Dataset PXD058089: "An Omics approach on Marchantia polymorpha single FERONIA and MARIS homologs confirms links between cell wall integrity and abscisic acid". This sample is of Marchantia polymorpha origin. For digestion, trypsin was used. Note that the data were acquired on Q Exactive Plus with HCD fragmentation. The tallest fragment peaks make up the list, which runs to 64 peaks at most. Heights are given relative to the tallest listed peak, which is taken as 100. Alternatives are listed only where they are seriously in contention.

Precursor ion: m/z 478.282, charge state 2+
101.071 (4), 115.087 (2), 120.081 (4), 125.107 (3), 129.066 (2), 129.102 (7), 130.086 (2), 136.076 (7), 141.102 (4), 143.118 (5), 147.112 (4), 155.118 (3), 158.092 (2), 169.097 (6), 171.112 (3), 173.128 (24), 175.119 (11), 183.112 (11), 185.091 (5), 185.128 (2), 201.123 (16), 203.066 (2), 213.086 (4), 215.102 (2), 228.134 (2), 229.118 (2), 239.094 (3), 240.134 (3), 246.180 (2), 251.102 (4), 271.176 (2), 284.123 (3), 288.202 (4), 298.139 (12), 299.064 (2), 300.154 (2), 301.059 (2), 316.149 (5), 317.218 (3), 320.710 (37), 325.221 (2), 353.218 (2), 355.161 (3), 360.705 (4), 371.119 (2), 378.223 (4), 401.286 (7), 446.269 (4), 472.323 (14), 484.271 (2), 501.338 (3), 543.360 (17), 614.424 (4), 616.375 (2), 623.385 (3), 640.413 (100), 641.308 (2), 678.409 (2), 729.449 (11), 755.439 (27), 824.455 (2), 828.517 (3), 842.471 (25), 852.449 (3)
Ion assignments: 640.413 [y6]; 320.710 [y6(2+)]; 755.439 [y7]; 842.471 [y8]; 173.128 [a2]; 543.360 [y5]; 201.123 [b2]; 472.323 [y4]; 298.139 [b3-18]; 175.119 [y1]; 183.112 [b2-18]; 401.286 [y3]; 169.097 [int(PA)]; 316.149 [b3]; 185.091 [int(DP-28)]; 288.202 [y2]; 213.086 [int(DP)]; 141.102 [int(PA-28)]; 378.223 [y7(2+)]; 240.134 [int(PAA)]; 284.123 [int(DPA)]; 355.161 [int(DPAA)]; 623.385 [y6-17]; 353.218 [int(PAAL)]; 203.066 [int(SD)]; 185.128 [int(AL)]; 158.092 [y1-17]; 824.455 [y8-18]; 271.176 [y2-17]
Possible sequences: {"LSDPAALLR": "99%"}
Modifications: none; Molecular formula: C42H74N12O13; Theoretical neutral mass: 954.5498 Da; Share of listed intensity explained: 76%; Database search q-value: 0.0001; Protein match: Uncharacterized protein (AXG93_496s1330, A0A176VQB0); Species: Marchantia polymorpha; Precursor neutral mass: 954.549 Da
Probably co-isolated: GAVDLALAVK, 2+, precursor 478.79. Ions: 129.066 [b2]; 147.112 [y1]; 228.134 [b3]; 246.180 [y2]; 317.218 [y3]; 501.338 [y5]; 614.424 [y6]; 729.449 [y7]; 828.517 [y8]